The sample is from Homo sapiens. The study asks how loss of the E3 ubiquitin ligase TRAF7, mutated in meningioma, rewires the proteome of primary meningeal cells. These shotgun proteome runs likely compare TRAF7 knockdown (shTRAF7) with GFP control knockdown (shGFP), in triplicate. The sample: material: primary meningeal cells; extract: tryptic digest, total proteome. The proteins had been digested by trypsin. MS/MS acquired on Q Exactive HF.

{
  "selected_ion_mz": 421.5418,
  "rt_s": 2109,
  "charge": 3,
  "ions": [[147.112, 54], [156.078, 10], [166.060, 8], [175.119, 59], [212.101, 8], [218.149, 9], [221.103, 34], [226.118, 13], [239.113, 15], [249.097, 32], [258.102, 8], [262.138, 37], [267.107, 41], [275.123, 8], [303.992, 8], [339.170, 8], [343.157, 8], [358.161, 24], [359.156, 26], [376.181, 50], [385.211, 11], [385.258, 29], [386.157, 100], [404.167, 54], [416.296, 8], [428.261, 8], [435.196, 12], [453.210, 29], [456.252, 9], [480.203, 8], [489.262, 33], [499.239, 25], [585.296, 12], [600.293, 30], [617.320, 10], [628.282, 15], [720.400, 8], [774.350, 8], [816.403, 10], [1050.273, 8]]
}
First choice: EHHIEQLNDK
Confidence: secure
Modifications: none
Calculated mass: 1261.6051 Da
Precursor error: -1.2 ppm
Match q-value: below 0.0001
Stretches of unproven order: E1-H2, I4-E5
Fragment annotation: 147.112 = y1 | 239.113 = a2 | 249.097 = b2-H2O | 262.138 = y2 | 267.107 = b2 | 275.123 = internal-HH | 343.157 = internal-LND | 359.156 = y3-NH3 | 376.181 = y3 | 386.157 = b3-H2O | 404.167 = b3 | 489.262 = y4 | 499.239 = b4-H2O | 600.293 = y5-NH3 | 617.320 = y5 | 628.282 = b5-H2O | 774.350 = b6